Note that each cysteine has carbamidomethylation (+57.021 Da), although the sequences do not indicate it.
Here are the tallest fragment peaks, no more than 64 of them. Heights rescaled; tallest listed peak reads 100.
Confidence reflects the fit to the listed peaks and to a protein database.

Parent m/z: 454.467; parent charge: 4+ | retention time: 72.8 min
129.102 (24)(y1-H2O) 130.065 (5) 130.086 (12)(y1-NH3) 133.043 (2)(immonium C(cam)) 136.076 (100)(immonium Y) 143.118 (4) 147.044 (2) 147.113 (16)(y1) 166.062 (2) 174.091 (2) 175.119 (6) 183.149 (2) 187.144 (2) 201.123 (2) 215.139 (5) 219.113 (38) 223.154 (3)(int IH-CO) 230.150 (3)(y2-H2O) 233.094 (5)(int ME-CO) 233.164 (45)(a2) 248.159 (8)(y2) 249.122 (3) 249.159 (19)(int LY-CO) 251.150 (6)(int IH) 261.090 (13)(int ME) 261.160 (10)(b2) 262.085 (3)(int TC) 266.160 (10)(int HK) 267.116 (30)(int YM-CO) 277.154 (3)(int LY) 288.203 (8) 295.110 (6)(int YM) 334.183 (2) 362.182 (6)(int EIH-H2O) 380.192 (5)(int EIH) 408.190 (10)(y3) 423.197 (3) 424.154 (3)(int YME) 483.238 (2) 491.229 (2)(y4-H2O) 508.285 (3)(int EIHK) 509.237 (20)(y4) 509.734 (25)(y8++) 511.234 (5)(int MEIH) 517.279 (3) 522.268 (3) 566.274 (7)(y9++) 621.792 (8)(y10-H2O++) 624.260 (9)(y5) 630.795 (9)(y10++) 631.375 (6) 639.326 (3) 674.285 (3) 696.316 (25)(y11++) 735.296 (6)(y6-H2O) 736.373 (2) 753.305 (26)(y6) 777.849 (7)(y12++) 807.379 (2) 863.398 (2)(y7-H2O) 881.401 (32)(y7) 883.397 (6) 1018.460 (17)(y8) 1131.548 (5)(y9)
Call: FLYMEIHKEDTCTK
Est. probability: 0.99
Modified residues: only the fixed ones; Elemental formula: C80H123N19O25S2; Calculated monoisotopic mass: 1813.8379 Da; Explained intensity: 83%; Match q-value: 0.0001; Order not fixed by the main ion series: F1-L2

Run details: Enzymatic digestion was performed using trypsin. Instrument of acquisition: Q Exactive Plus.